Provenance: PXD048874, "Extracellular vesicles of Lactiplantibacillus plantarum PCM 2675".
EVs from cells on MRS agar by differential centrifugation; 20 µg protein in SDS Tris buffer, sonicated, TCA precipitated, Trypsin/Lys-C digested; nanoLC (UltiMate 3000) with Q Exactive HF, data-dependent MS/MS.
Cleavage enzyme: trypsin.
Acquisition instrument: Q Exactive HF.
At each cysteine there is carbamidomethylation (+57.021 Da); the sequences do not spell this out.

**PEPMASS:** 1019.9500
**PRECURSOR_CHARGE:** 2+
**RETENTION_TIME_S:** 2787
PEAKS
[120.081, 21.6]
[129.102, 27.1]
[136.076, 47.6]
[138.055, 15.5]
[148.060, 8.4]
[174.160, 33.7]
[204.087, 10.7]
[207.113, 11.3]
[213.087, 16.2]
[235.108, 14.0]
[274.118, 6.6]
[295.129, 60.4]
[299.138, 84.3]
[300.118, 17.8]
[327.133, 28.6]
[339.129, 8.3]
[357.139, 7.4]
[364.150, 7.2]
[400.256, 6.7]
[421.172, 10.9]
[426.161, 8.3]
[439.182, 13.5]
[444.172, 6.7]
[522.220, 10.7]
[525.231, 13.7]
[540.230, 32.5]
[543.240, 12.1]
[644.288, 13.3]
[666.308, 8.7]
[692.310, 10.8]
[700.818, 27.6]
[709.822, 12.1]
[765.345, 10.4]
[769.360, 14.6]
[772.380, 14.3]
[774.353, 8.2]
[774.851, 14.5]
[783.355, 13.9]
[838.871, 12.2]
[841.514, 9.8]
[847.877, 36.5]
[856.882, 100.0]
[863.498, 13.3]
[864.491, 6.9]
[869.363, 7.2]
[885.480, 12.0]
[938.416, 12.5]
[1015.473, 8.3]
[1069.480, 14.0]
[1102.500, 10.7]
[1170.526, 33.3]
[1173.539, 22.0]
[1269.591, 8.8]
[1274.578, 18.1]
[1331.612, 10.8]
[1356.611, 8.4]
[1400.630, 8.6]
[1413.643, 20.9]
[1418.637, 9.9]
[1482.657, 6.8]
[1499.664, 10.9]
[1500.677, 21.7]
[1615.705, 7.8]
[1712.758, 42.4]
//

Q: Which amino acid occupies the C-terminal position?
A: That is glutamate (E).

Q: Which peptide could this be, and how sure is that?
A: YYPDSGSVTKENSATGSFE
Match confidence: confident, 99%

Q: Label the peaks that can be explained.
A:
  120.081 Imm-F
  136.076 Imm-Y
  148.060 y1
  207.113 int SF-28
  213.087 int PD
  235.108 int SF
  295.129 y2
  299.138 a2
  300.118 int PDS
  327.133 b2
  357.139 int PDSG
  364.150 y3-18
  421.172 y4-18
  439.182 y4
  444.172 int PDSGS
  522.220 y5-18
  540.230 y5
  543.240 int PDSGSV
  847.877 y17-18^2
  856.882 y17^2
  869.363 b8
  938.416 y18^2
  1069.480 y10
  1170.526 y11
  1269.591 y12
  1413.643 y14
  1499.664 b14
  1500.677 y15
  1615.705 y16
  1712.758 y17

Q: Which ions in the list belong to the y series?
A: y1, y2, y4, y5, y10, y11, y12, y14, y15, y16, y17 and y18.